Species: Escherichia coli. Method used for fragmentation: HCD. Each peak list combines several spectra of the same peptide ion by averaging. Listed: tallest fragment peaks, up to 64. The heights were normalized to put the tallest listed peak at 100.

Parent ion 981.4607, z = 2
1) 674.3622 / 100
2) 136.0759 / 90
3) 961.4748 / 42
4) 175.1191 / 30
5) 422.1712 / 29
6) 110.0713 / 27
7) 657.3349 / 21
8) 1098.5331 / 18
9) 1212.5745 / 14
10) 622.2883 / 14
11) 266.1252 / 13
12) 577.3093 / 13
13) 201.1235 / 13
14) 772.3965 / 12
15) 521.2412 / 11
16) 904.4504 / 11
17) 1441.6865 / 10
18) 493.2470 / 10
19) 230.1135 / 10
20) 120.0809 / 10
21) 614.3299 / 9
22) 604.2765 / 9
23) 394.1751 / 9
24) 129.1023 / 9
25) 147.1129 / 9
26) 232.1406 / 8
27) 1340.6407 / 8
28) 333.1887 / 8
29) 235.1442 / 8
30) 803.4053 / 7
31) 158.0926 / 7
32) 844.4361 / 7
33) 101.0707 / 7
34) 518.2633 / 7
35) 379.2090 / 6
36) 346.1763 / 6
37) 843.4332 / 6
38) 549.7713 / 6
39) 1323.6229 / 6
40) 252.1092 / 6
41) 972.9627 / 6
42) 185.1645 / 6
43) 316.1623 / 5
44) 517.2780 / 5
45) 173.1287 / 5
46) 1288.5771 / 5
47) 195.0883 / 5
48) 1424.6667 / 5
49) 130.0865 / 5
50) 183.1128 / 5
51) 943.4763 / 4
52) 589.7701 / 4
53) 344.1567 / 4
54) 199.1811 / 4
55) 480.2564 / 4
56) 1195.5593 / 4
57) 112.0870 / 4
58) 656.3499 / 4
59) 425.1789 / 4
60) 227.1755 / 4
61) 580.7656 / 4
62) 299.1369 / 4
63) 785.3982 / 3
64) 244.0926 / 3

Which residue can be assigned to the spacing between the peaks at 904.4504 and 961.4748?
Here the gap is 57.0244, a match for glycine (G) with its residue mass of 57.0215.

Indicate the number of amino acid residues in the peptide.
It contains 17 residues.

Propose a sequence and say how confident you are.
Q[Gln->pyro-Glu]FYVTQNHGTEPPFTGR [very high, 99%]

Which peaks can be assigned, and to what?
- 101.0707: immonium Q
- 110.0713: immonium H
- 112.0870: immonium R-17
- 120.0809: immonium F
- 136.0759: immonium Y
- 158.0926: y1-17
- 173.1287: int(VT-28)
- 175.1191: y1
- 183.1128: int(VT-18)
- 195.0883: int(HG)
- 201.1235: int(VT)
- 230.1135: int(TQ)
- 232.1406: y2
- 252.1092: int(NH)
- 316.1623: y3-17
- 333.1887: y3
- 344.1567: int(TQN)
- 346.1763: int(PFT)
- 394.1751: a3
- 422.1712: b3
- 425.1789: int(HGTE)
- 480.2564: y4
- 493.2470: a4
- 521.2412: b4
- 549.7713: y10^2
- 577.3093: y5
- 604.2765: b5-18
- 622.2883: b5
- 656.3499: y6-18
- 657.3349: y6-17
- 674.3622: y6
- 785.3982: y7-18
- 803.4053: y7
- 904.4504: y8
- 961.4748: y9
- 1098.5331: y10
- 1195.5593: y11-17
- 1212.5745: y11
- 1340.6407: y12
- 1424.6667: y13-17
- 1441.6865: y13